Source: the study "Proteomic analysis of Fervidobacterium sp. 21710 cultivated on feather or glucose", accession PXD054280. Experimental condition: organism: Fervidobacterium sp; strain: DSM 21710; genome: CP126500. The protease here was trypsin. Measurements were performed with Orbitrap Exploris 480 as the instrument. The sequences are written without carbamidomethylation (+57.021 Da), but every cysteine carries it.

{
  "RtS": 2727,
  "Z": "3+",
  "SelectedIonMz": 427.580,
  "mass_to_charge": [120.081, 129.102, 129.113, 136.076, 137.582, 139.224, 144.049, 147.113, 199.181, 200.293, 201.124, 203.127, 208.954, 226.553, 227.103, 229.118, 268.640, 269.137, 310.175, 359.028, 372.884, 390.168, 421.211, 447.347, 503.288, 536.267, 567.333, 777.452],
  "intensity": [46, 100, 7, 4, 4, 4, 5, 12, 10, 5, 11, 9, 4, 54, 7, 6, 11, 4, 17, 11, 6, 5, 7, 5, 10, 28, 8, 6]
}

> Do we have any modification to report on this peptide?
Negative.

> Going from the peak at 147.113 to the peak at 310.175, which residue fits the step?
The distance between the peaks is 163.062, which fits the residue mass of tyrosine (Y), 163.063.

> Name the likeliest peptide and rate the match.
FKDLLKPEYK 99%

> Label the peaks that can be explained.
120.081 is imm F; 129.102 is y1-H2O; 136.076 is imm Y; 147.113 is y1; 268.640 is y4²⁺; 310.175 is y2; 390.168 is internal PEY; 421.211 is y3-H2O; 503.288 is y8²⁺; 536.267 is y4; 567.333 is y9²⁺; 777.452 is y6

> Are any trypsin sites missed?
The peptide has 1, after K2.

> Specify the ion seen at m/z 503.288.
That's y8²⁺ at m/z 503.288, in other words the last 8 residues (DLLKPEYK), charge 2+.

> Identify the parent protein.
Thiamine ABC transporter substrate-binding protein (ENU12_00340, A0A7V4CLC8, Fervidobacterium pennivorans), residues 141 to 150; number of other genes with the same peptide: 2.

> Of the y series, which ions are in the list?
y1, y2, y4, y6, y8 and y9.